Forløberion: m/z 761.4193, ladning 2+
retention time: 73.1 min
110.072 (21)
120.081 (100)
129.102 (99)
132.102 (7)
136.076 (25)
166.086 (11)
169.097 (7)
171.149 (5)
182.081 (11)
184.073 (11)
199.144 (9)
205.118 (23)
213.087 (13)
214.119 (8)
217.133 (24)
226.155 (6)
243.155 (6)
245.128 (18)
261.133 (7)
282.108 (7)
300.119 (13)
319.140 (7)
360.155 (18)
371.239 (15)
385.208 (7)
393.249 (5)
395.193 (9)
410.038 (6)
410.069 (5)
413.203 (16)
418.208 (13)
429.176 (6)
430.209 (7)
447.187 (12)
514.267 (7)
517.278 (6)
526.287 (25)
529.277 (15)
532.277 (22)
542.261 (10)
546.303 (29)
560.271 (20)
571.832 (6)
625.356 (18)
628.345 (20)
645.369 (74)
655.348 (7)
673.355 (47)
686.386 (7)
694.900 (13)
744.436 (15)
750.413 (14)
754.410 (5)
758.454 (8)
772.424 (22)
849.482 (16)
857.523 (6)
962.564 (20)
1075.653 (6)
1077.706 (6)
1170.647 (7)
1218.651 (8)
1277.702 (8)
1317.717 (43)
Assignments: imm. F 120.081, y2 205.118, a2 217.133, b2 245.128, int(PDS-18) 282.108, int(PDS) 300.119, int(GFN) 319.140, b3 360.155, int(PDSL) 413.203, int(GFNV) 418.208, b4-18 429.176, b4 447.187, int(PDSLI) 526.287, a5 532.277, b5-18 542.261, b5 560.271, int(PDSLIV) 625.356, b6-18 655.348, b6 673.355, y7 750.413, b7-18 754.410, b7 772.424, y8 849.482, y9 962.564, y10 1075.653, b11 1218.651, y12 1277.702, b12 1317.717
Suggested sequence: FPDSLIVKGFNVVS - secure, 99%
Modifications: none | Formula: C72H112N16O20 | Mass error: +0.1 ppm | Intensity explained: 51% | Bond coverage: 8 of 13 | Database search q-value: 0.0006 | Protein: Metalloreductase STEAP2 (STEAP2, Q8NFT2) | Observed mass: 1520.824 Da

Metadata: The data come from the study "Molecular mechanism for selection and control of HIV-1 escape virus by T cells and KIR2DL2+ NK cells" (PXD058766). Species listed for the study: Homo sapiens and Human immunodeficiency virus 1. Experimental condition: strain: CD4.221-C*12:02; material: B lymphoblastoid cells; treatment: HIV-1 NL4-3 PolV472A infection; genotype: virus Pol V472A mutant; time: 3 days post infection; extract: HLA class I peptides (W6/32 immunoprecipitation); fraction: even fraction pool. The samples were not digested with a protease. Mass spectrometer: Q Exactive HF.